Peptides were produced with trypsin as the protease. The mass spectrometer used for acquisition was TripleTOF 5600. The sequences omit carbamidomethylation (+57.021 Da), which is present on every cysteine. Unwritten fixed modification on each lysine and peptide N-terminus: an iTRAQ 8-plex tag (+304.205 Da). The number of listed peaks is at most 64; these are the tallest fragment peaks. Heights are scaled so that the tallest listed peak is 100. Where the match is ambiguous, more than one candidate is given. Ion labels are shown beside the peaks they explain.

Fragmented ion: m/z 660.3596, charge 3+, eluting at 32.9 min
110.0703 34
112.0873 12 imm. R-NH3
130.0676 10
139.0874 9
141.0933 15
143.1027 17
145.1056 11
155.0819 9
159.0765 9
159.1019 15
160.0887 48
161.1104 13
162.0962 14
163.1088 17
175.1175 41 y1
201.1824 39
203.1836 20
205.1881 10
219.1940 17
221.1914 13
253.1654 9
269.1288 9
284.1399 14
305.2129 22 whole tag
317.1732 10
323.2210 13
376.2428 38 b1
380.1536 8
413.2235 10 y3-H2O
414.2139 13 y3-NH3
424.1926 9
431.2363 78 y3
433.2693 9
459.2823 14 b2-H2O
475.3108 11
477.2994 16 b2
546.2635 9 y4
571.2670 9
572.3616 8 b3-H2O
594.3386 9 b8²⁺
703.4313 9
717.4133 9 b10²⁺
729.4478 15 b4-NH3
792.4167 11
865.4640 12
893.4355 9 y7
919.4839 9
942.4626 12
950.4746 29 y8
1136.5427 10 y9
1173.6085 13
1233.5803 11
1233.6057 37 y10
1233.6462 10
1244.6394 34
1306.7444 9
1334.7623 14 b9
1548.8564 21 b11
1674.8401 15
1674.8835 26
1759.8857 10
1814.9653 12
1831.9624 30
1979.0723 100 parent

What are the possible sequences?
ATIRPWGTFVDQQR (confidence 99%)

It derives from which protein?
Prenylated Rab acceptor protein 1 (Rabac1, Q9Z0S9), residues 40 to 53.

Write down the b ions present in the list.
b1, b2, b8, b9, b10 and b11.

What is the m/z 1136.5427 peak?
m/z 1136.5427 represents y9, namely the last 9 residues (WGTFVDQQR), charge 1+.